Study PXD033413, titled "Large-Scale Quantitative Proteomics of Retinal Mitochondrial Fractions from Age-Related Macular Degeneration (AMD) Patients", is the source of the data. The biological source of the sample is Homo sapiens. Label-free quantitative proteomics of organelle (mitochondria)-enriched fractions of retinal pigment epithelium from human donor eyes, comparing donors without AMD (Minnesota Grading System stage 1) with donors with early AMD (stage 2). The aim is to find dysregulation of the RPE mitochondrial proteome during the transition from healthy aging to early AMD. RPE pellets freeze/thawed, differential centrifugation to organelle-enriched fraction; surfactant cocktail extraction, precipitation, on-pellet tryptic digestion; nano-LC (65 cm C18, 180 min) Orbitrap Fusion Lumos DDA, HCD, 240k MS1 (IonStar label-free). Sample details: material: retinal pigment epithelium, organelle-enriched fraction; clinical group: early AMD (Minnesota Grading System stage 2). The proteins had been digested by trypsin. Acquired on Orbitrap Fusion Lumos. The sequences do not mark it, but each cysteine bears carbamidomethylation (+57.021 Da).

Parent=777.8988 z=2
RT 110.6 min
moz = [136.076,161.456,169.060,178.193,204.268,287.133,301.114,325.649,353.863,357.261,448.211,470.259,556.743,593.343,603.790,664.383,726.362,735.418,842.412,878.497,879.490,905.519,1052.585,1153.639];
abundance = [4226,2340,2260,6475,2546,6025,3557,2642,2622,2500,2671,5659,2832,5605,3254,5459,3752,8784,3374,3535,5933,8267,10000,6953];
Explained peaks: 1052.585 is y10, 735.418 is y7, 905.519 is y9, 1153.639 is y11, 593.343 is y5, 664.383 is y6, 301.114 is b3, 169.060 is b2-NH3
First choice: ANDTTFGLAAGVFTR[Methyl]
Match confidence: good
Close rivals: -
Molecular formula: C69H107N19O22
Theoretical neutral mass: 1553.7838 Da
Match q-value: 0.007
Species: Homo sapiens
Observed mass: 1553.783 Da
Order not shown by the fragments: A1-D3, G7-L8, G11-R15